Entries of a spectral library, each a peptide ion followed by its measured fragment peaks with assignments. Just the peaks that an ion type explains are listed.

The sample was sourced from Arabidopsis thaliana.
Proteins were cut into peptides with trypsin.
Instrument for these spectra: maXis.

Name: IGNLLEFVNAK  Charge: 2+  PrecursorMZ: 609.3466
```text
218.152 [18] y2
285.155 [45] b3
332.192 [23] y3
361.185 [18] internal-FVN
561.305 [30] y5-NH3
578.331 [55] y5
707.371 [100] y6
820.453 [24] y7
1104.603 [25] y10
```
Match probability: 99%

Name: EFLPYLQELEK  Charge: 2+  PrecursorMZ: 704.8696
```text
249.123 [34] a2
259.107 [13] b2-H2O
277.117 [29] b2
510.275 [11] y8 2+
518.280 [6] y4
629.314 [5] y5-NH3
631.309 [11] internal-PYLQE
646.341 [11] y5
744.390 [19] internal-PYLQEL
759.422 [38] y6
922.488 [32] y7
1019.541 [100] y8
```
Match probability: 99%